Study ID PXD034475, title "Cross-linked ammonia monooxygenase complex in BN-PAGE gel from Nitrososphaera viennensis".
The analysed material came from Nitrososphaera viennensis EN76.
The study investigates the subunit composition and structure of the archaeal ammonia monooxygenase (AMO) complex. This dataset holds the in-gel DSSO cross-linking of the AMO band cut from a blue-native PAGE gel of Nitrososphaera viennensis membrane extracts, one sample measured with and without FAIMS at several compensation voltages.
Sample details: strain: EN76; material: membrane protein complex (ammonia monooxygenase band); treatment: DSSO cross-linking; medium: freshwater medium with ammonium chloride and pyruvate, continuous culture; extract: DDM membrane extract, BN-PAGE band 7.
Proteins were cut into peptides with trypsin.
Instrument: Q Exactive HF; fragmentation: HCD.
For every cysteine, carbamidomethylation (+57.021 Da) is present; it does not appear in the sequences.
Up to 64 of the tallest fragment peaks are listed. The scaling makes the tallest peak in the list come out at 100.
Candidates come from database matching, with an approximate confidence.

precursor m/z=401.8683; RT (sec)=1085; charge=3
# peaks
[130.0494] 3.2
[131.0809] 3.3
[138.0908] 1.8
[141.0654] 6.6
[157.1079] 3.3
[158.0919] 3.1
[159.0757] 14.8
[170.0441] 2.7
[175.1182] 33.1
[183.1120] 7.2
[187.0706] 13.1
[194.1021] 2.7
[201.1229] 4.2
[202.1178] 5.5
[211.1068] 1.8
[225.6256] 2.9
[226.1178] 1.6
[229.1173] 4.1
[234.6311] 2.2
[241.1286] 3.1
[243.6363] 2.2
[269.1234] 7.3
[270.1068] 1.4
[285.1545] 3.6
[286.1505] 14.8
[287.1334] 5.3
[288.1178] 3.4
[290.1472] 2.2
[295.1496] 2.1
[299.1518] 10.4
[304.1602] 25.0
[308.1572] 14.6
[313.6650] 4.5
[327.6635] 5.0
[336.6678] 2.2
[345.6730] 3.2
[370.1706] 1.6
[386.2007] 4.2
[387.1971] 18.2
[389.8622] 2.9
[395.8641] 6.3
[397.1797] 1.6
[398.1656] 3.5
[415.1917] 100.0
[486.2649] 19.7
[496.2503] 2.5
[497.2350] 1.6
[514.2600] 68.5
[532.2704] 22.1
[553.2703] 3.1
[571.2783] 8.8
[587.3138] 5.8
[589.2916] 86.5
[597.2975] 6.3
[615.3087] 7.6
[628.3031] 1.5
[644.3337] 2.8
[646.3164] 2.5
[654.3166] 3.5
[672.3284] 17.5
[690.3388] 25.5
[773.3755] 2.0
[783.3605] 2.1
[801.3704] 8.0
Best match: REEVTGEVER 99%
Formula: C48H82N16O20
Theoretical neutral mass: 1202.5891 Da
Intensity explained: 93%
Cleavages seen: 8 of 9
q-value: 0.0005
Peak annotations:
131.0809: internal TG-CO
141.0654: internal TG-H2O
157.1079: y1-H2O
158.0919: y1-NH3
159.0757: internal TG
175.1182: y1
183.1120: internal VT-H2O
187.0706: internal GE
201.1229: internal VT
202.1178: y3++
211.1068: internal EV-H2O
229.1173: internal EV
269.1234: b2-NH3
270.1068: internal TGE-H2O
286.1505: b2
287.1334: y2-NH3
288.1178: internal TGE
295.1496: y5++
299.1518: b5-H2O++
304.1602: y2
308.1572: b5++
327.6635: b6-H2O++
336.6678: b6++
345.6730: y6++
386.2007: y3-NH3
387.1971: a3
395.8641: precursor-H2O+++
397.1797: b3-H2O
398.1656: b3-NH3
415.1917: b3
486.2649: a4
496.2503: b4-H2O
497.2350: b4-NH3
514.2600: b4
532.2704: y4
571.2783: y5-H2O
587.3138: a5
589.2916: y5
597.2975: b5-H2O
615.3087: b5
644.3337: a6
654.3166: b6-H2O
672.3284: b6
690.3388: y6
773.3755: a7
783.3605: b7-H2O
801.3704: b7